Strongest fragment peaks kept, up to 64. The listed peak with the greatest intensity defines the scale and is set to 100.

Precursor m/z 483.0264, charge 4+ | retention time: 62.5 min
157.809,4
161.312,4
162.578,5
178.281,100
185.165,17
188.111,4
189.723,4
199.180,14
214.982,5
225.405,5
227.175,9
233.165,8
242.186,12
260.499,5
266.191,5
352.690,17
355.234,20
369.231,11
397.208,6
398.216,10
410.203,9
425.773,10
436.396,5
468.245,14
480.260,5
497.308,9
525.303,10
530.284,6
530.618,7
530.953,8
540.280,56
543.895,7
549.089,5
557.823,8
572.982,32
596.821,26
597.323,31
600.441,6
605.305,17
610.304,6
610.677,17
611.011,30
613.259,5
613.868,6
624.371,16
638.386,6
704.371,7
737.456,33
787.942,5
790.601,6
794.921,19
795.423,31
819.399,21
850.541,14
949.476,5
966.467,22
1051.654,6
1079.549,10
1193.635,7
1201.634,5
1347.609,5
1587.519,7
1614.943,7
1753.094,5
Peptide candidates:
* VLKPEGILLFDVHSSFK	0.99
Formula: C92H145N21O24; Calculated mass: 1928.0771 Da; Backbone bonds with an ion: 11 of 16; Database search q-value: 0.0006; Protein: Putative methyltransferase YqeM (yqeM, P54458); Position in protein: 126-142; Taxon: Bacillus subtilis; Neutral mass: 1928.076 Da
Marked peaks: 540.280 y(9)^2+, 737.456 b(7), 572.982 y(15)^3+, 597.323 y(10)^2+ isotope, 795.423 y(14)^2+ isotope, 611.011 y(16)^3+ isotope, 596.821 y(10)^2+, 966.467 y(8), 819.399 y(7), 794.921 y(14)^2+, 605.305 y(5), 185.165 a(2), 352.690 y(6)^2+, 610.677 y(16)^3+, 624.371 b(6), 468.245 y(4), 199.180 int(IL-28), 850.541 b(8), 242.186 int(LK), 369.231 b(7)^2+, 425.773 b(8)^2+, 1079.549 y(9), 398.216 y(10)^3+, 410.203 y(7)^2+, 227.175 int(IL), 530.953 y(14)^3+ 2nd isotope, 530.618 y(14)^3+ isotope, 704.371 y(6), 530.284 y(14)^3+, 397.208 int(PEGI)

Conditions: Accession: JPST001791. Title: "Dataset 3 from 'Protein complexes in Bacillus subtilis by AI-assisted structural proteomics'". The sample analysed here came from Bacillus subtilis subsp. subtilis str. 168. Recorded for this sample: strain: 168; material: cells, soluble proteome; treatment: in-cell crosslinking with DSSO; extract: crosslinked peptides enriched by cation exchange and size exclusion chromatography. The digestion used trypsin. Spectrometer: Orbitrap Fusion Lumos.